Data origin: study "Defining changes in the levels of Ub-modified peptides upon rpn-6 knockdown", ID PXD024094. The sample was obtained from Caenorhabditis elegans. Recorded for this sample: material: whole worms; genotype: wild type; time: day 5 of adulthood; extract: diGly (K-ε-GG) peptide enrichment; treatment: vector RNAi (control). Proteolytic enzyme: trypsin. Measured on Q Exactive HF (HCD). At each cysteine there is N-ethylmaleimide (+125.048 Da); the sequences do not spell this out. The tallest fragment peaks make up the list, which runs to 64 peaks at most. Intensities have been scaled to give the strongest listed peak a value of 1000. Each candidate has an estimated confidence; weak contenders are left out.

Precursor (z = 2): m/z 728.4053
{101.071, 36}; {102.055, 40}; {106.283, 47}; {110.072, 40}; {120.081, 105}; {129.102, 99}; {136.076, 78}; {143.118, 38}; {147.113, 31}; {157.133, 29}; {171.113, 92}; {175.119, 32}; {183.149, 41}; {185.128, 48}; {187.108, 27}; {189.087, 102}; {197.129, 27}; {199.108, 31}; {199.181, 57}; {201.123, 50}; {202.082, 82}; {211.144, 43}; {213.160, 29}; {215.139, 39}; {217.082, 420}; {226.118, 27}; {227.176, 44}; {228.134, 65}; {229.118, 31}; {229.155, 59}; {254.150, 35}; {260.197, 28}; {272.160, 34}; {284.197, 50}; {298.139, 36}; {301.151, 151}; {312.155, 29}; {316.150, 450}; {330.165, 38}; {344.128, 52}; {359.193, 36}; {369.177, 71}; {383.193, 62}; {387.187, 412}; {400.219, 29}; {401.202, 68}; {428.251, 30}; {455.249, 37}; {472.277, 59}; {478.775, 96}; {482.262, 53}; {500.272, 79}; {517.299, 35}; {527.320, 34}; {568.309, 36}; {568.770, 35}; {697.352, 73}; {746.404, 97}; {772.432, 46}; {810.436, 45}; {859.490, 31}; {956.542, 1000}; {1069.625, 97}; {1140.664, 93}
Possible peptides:
1. SEVALPITQQELK (near certain, 99%)
Elemental formula: C64H110N16O22 | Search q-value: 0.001 | Source protein: Calponin-homology (CH) domain-containing protein (fln-1, U4PBJ9) | Observed mass: 1454.796 Da | Peptide ends: one end was not made by the enzyme
What each peak is:
| m/z | ion |
|---|---|
| 147.113 | y1 |
| 260.197 | y2 |
| 517.299 | y4 |
| 746.404 | y6 |
| 859.490 | y7 |
| 956.542 | y8 |
| 478.775 | y8(2+) |
| 1069.625 | y9 |
| 1140.664 | y10 |
| 217.082 | b2 |
| 316.150 | b3 |
| 387.187 | b4 |
| 500.272 | b5 |
| 129.102 | y1-18 |
| 298.139 | b3-18 |
| 369.177 | b4-18 |
| 482.262 | b5-18 |
| 189.087 | a2 |
| 359.193 | a4 |
| 472.277 | a5 |
| 143.118 | int VA-28 |
| 157.133 | int AL-28 |
| 171.113 | int VA |
| 183.149 | int LP-28 |
| 185.128 | int AL |
| 197.129 | int IT-18 |
| 201.123 | int EV-28 |
| 211.144 | int LP |
| 215.139 | int IT |
| 229.118 | int EV |
| 284.197 | int VAL |
| 568.309 | int PITQQ |
| 697.352 | int PITQQE |
| 101.071 | Imm-Q |
| 102.055 | Imm-E |